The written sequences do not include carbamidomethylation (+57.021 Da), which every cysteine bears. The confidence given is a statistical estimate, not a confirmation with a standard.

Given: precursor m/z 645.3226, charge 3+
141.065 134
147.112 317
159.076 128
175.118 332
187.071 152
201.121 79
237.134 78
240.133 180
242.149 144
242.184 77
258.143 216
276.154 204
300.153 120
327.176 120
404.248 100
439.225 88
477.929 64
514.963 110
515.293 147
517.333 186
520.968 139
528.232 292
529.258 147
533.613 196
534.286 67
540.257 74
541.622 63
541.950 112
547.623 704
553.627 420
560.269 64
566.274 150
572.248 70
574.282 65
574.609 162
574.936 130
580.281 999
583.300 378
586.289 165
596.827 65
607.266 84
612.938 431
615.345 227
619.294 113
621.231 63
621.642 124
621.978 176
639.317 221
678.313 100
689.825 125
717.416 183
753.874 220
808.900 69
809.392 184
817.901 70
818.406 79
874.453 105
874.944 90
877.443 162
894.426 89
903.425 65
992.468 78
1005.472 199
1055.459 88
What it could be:
1) ADLQKKEEDCAELKEK [confident]
Molecular formula: C80H136N22O31S; Monoisotopic mass: 1932.9463 Da; Precursor error: -0.1 ppm; Order taken from the database: K6-E8, A11-E12
Interpreted peaks: y1 +K 147.112 | y2 +E 276.154 | y3 +K 404.248 | y4 +L 517.333 | y6 +AE 717.416 | y7 +C 877.443 | y7^2+ 439.225 | y8 +D 992.468 | y11^2+ +KEE 689.825 | y12^2+ +K 753.874 | y13^2+ +Q 817.901 | y14^2+ +L 874.453 | y14^3+ 583.300 | y15^3+ +D 621.642 | b2 +AD 187.071 | b3 +L 300.153 | b9^2+ 529.258 | b15^2+ 894.426 | y2-18 258.143 | y13-18^2+ 808.900 | y13-17^2+ 809.392 | a2 159.076 | p-18^3+ 639.317 | y15^3+ iso1 621.978 | y13^2+ iso1 818.406 | y14^2+ iso1 874.944

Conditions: Sample from Mus musculus. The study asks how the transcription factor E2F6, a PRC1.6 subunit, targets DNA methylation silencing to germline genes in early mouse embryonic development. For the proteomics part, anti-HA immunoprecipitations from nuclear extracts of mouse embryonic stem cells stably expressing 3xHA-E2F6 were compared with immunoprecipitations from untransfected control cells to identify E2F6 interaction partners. Sample details: strain: E14TG2a embryonic stem cells; material: nuclear extract; genotype: 3xHA-E2F6 expressing; treatment: anti-HA immunoprecipitation. Instrument | Q Exactive Plus.